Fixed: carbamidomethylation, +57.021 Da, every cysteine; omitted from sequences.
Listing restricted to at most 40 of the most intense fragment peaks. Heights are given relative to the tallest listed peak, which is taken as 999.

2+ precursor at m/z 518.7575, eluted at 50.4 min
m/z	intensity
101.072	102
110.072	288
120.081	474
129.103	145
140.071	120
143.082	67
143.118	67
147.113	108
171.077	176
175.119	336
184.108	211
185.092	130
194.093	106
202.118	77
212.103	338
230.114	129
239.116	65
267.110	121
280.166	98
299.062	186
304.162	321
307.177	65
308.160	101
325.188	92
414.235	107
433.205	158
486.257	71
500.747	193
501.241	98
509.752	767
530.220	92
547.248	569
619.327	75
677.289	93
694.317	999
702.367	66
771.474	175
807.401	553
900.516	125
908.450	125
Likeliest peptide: QTIFNEER - 0.99
PTMs: none
Molecular formula: C44H69N13O16
Error: +1.9 ppm
Explained intensity: 64%
Backbone bonds with an ion: 7 of 7
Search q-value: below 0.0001
Measured neutral mass: 1035.500 Da
Order not shown by the fragments: none
Peak annotations:
| m/z | ion |
|---|---|
| 101.072 | a1 |
| 120.081 | Imm-F |
| 175.119 | y1 |
| 202.118 | a2 |
| 212.103 | b2-H2O |
| 230.114 | b2 |
| 304.162 | y2 |
| 325.188 | b3-H2O |
| 433.205 | y3 |
| 509.752 | precursor-H2O²⁺ |
| 530.220 | y4-NH3 |
| 547.248 | y4 |
| 677.289 | y5-NH3 |
| 694.317 | y5 |
| 807.401 | y6 |
| 908.450 | y7 |

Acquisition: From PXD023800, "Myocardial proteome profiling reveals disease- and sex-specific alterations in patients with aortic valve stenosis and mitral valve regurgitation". Sampled organism(s): Homo sapiens. Sample details: run type: pooled QC; method: Q Exactive HF-X, label-free data-dependent acquisition, unfractionated. Digestion was done with trypsin. Frag. method: HCD.